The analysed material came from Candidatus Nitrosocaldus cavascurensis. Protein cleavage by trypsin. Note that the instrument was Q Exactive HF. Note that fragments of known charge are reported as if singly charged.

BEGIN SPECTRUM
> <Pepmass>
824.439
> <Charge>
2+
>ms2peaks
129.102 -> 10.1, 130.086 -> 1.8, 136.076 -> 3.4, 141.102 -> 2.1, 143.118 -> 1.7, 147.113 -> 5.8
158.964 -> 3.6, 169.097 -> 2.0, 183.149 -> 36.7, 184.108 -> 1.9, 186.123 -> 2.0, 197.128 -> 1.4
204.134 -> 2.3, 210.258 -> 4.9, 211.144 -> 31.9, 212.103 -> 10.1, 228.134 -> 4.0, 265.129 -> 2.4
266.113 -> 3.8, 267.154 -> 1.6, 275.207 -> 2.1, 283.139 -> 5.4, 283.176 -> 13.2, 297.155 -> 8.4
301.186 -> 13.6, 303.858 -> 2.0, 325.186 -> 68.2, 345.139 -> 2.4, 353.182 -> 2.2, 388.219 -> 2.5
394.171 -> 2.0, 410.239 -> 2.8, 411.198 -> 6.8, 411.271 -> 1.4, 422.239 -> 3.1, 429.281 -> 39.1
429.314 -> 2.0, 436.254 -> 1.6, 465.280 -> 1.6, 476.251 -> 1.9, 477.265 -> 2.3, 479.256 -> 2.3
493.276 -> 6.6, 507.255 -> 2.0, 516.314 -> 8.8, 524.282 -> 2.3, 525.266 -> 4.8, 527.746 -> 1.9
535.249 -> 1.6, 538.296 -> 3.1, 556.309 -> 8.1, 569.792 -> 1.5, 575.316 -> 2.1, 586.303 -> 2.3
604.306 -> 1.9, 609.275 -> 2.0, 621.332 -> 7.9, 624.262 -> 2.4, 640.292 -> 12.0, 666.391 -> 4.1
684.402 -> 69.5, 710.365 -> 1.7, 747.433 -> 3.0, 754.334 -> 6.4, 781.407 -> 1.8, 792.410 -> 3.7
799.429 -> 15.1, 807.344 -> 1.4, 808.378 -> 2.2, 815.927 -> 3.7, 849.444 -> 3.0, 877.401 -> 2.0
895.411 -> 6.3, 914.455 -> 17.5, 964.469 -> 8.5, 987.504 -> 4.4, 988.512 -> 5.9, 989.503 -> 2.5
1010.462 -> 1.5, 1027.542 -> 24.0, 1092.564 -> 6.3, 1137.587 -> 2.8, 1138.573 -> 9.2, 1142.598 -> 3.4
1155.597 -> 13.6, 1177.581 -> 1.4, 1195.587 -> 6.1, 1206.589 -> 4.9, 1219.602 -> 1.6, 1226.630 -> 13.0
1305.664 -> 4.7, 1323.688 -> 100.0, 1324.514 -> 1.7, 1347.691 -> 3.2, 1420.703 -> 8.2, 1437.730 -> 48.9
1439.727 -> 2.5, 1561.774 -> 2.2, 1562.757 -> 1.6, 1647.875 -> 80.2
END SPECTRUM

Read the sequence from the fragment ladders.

Precursor m/z 824.439, charge 2+, neutral mass 1646.863 Da.

The y ladder begins at 19.018 (water plus a proton) and is read from the C-terminus:
y1 147.113: +128.095 = K
y2 275.207: +128.094 = K
y4 429.281: +154.074 = a gap that could be G + P
y5 516.314: +87.033 = S
y7 684.402: +168.088 = a gap that could be A + P
y8 799.429: +115.027 = D
y9 914.455: +115.026 = D
y10 1027.542: +113.087 = L/I
y11 1155.597: +128.055 = Q
y12 1226.630: +71.033 = A
y13 1323.688: +97.058 = P
y14 1437.730: +114.042 = N
Last y -> MH+ (whole peptide): 210.14 = a gap that could be L/I + P

Take a proton (1.007) as the start and read the b series from the N-terminus:
b2 211.144: +210.137 = a gap that could be L/I + P
b3 325.186: +114.042 = N
b4 422.239: +97.053 = P
b5 493.276: +71.037 = A
b6 621.332: +128.056 = Q
b8 849.444: +228.112 = a gap that could be D + L/I, or E + V, or M + P
b9 964.469: +115.025 = D
b? 1219.602: +255.133 = a stretch of undetermined residues

Putting the steps together: <gap 210.137>NPAQLDD<gap 168.088>S<gap 154.074>KK. This is not a full sequence. Read L as L or I.

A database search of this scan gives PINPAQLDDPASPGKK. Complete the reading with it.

PI weighs 210.137, for the gap of 210.137.
PA weighs 168.090, for the gap of 168.088.
PG weighs 154.074, for the gap of 154.074.
Its calculated mass is 1646.863 Da, and the precursor gives 1646.863.

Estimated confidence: near certain, 99%
Fragment matches: y13 at 1323.688 | prec at 1647.875 | y7 at 684.402 | b3 at 325.186 | y14 at 1437.730 | y4 at 429.281 | a2 at 183.149 | b2 at 211.144 | y10 at 1027.542 | y9 at 914.455 | y8 at 799.429 | y11 at 1155.597 | int. PGK at 283.176 | y12 at 1226.630 | int. PAQLDD at 640.292 | int. NP at 212.103 | y1-H2O at 129.102 | y11-NH3 at 1138.573 | y5 at 516.314 | b9 at 964.469 | int. PAQ at 297.155 | y14-NH3 at 1420.703 | b6 at 621.332 | int. NPAQ at 411.198 | b5 at 493.276 | y1 at 147.113 | int. NPA at 283.139 | int. PAQLD at 525.266 | y7-H2O at 666.391 | int. IN at 228.134 | prec-NH3(2+) at 815.927 | b4 at 422.239 | int. PASPGK at 538.296 | b8 at 849.444 | int. PAQL at 410.239 | y11-H2O at 1137.587 | int. PASP at 353.182 | y2 at 275.207 | int. PA-CO at 141.102 | int. PA at 169.097 | int. GK at 186.123 | int. NP-CO at 184.108 | b6-NH3 at 604.306 | b5-NH3 at 476.251 | y1-NH3 at 130.086 | y14-H2O(2+) at 710.365 | a5 at 465.280 | b12 at 1219.602 | y11-NH3(2+) at 569.792 | y4-H2O at 411.271